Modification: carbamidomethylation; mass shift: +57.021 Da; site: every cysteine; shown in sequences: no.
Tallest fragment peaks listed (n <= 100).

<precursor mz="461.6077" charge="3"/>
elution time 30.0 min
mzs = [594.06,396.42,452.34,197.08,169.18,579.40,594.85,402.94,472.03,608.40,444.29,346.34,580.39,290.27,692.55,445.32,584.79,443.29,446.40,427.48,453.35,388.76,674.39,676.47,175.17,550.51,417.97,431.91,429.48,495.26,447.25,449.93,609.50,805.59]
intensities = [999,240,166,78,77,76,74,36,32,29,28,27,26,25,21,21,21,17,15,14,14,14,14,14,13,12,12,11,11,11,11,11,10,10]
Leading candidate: PVPFHLLPHVAR
Chance of being right: 0.99
Modifications: none
Chemical formula: C67H103N19O13
Theoretical neutral mass: 1381.7983 Da
Explained intensity: 74%
Cleavages seen: 4 of 11
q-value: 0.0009
Protein's organism: Mycobacterium tuberculosis
Residues whose order the peaks leave open: P1-V2, P3-F4, H5-L6, P8-R12
What each peak is:
a2: 169.18
b2: 197.08
b6(2+): 346.34
y10(3+): 396.42
b7(2+): 402.94
y8(2+): 472.03
y5: 579.40
y5 M+1: 580.39
y10(2+): 594.06
y6: 692.55

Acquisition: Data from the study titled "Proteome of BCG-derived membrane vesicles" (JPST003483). The sample comes from Mycobacterium tuberculosis variant bovis BCG. The proteomes of membrane vesicles (extracellular vesicles) from Mycobacterium bovis BCG were compared between two culture conditions: static culture in Sauton's medium, used for vaccine production, and planktonic culture in Mueller-Hinton II broth. Two samples came from each condition. Sample conditions: strain: BCG; material: membrane vesicles; extract: SDS-PAGE in-gel tryptic digest. Proteolytic enzyme: trypsin. Instrument | LTQ Orbitrap Velos Pro. Low-resolution MS/MS; allow 0.5 m/z on fragment masses.